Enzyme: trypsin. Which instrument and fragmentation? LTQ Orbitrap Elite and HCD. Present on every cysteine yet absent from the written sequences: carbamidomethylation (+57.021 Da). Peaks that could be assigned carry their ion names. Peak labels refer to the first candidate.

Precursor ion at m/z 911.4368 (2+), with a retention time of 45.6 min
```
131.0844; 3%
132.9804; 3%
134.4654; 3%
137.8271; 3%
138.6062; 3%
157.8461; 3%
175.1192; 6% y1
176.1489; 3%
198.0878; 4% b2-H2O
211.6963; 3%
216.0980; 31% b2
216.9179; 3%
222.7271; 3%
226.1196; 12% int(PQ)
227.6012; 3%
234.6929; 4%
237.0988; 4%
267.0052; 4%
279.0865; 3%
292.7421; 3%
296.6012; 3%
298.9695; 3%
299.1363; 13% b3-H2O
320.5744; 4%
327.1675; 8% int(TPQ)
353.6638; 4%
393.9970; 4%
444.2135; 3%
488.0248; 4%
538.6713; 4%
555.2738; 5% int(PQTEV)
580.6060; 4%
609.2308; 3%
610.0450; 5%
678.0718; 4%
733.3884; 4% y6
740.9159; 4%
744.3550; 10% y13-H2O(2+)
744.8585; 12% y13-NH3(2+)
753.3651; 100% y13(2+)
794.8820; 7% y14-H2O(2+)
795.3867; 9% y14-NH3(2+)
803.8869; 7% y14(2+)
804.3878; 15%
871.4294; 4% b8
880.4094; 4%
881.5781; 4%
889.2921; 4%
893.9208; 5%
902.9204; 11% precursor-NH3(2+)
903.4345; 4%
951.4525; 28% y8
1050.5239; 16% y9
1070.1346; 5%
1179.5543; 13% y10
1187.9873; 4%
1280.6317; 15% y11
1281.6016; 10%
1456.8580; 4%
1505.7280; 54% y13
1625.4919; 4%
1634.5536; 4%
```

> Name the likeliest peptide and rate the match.
NTTPQTEVSMEQTSLR, 0.99

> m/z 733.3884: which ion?
m/z: 733.3884 | Ion: y6 | Description: the last 6 residues (EQTSLR), charge 1+

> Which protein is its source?
Protein transport protein sec1 (sec1, O94590), residues 508 to 523.

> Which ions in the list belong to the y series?
y1, y6, y8, y9, y10, y11, y13 and y14.

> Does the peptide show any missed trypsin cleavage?
The peptide contains none.